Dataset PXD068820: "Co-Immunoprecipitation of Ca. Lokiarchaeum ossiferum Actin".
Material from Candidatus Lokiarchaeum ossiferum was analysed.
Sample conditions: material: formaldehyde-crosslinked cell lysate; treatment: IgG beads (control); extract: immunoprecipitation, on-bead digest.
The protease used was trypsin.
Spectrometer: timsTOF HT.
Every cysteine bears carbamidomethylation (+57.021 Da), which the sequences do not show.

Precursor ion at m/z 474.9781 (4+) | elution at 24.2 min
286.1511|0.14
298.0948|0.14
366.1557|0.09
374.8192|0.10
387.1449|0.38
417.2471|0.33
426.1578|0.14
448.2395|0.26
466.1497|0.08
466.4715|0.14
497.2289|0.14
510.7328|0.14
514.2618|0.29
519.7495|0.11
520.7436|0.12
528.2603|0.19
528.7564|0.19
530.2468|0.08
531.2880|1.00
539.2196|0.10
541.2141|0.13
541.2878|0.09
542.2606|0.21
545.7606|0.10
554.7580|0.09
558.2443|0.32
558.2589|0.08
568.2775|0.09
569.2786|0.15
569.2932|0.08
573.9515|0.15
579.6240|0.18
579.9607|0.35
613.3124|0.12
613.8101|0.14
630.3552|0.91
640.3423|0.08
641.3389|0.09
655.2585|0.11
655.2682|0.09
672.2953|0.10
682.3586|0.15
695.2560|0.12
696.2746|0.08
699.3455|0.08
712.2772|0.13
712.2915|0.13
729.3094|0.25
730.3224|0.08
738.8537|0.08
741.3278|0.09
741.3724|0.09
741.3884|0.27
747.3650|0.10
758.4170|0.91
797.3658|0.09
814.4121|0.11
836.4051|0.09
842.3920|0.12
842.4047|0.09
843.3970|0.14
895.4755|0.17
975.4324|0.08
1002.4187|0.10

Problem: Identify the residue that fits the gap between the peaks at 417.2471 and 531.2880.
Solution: Gap: 114.0409 | Match: asparagine (N) | Residue mass: 114.0429

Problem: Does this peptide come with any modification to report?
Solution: The answer is no.

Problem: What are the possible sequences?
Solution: CSRPGNGICHQVNLER, very high, 99%

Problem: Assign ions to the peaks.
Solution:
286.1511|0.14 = y2-H2O
298.0948|0.14 = CH internal
366.1557|0.09 = unknown
374.8192|0.10 = unknown
387.1449|0.38 = b3-NH3
417.2471|0.33 = y3
426.1578|0.14 = CHQ internal
448.2395|0.26 = y7(2+)
466.1497|0.08 = unknown
466.4715|0.14 = unknown
497.2289|0.14 = unknown
510.7328|0.14 = unknown
514.2618|0.29 = y4-NH3
519.7495|0.11 = y8-NH3(2+)
520.7436|0.12 = unknown
528.2603|0.19 = y8(2+)
528.7564|0.19 = unknown
530.2468|0.08 = a5
531.2880|1.00 = y4
539.2196|0.10 = unknown
541.2141|0.13 = b5-NH3
541.2878|0.09 = unknown
542.2606|0.21 = unknown
545.7606|0.10 = unknown
554.7580|0.09 = unknown
558.2443|0.32 = b5
558.2589|0.08 = unknown
568.2775|0.09 = unknown
569.2786|0.15 = unknown
569.2932|0.08 = unknown
573.9515|0.15 = unknown
579.6240|0.18 = y15(3+)
579.9607|0.35 = y15(3+) M+1
613.3124|0.12 = y10(2+)
613.8101|0.14 = y10(2+) M+1
630.3552|0.91 = y5
640.3423|0.08 = unknown
641.3389|0.09 = unknown
655.2585|0.11 = b6-NH3
655.2682|0.09 = unknown
672.2953|0.10 = b6
682.3586|0.15 = unknown
695.2560|0.12 = unknown
696.2746|0.08 = unknown
699.3455|0.08 = unknown
712.2772|0.13 = b7-NH3
712.2915|0.13 = unknown
729.3094|0.25 = b7
730.3224|0.08 = unknown
738.8537|0.08 = y13-NH3(2+)
741.3278|0.09 = unknown
741.3724|0.09 = unknown
741.3884|0.27 = y6-NH3
747.3650|0.10 = y13(2+)
758.4170|0.91 = y6
797.3658|0.09 = b14(2+)
814.4121|0.11 = unknown
836.4051|0.09 = unknown
842.3920|0.12 = b8
842.4047|0.09 = unknown
843.3970|0.14 = unknown
895.4755|0.17 = y7
975.4324|0.08 = unknown
1002.4187|0.10 = b9

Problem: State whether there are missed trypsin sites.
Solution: The peptide contains none.

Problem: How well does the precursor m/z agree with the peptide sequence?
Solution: Calc. m/z 474.9783, error -0.5 ppm.